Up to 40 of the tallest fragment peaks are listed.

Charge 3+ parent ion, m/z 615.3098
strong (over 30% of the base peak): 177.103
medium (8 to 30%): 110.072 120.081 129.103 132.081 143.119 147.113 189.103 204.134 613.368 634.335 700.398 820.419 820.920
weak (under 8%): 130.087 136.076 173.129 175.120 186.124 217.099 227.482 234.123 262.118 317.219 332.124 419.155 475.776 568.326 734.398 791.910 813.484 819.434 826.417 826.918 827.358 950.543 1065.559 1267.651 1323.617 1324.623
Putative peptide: [+57.0215]-FGDSITTDHISPAGAIGK
Probability correct: 80%
Could also be: n/a
Peak labels: 110.072 [H immonium] | 120.081 [F immonium] | 129.103 [y1-H2O] | 130.087 [y1-NH3] | 147.113 [y1] | 177.103 [a1] | 186.124 [y2-H2O] | 204.134 [y2] | 234.123 [a2] | 262.118 [b2] | 317.219 [y3] | 475.776 [y10²⁺] | 613.368 [y7] | 634.335 [y13²⁺] | 700.398 [y8] | 734.398 [y15²⁺] | 791.910 [y16²⁺] | 813.484 [y9] | 820.419 [y17²⁺] | 820.920 [y17²⁺+i] | 950.543 [y10] | 1065.559 [y11] | 1267.651 [y13]

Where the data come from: Digestion protease: trypsin. The measurements used Q Exactive HF as the mass spectrometer and HCD for fragmentation.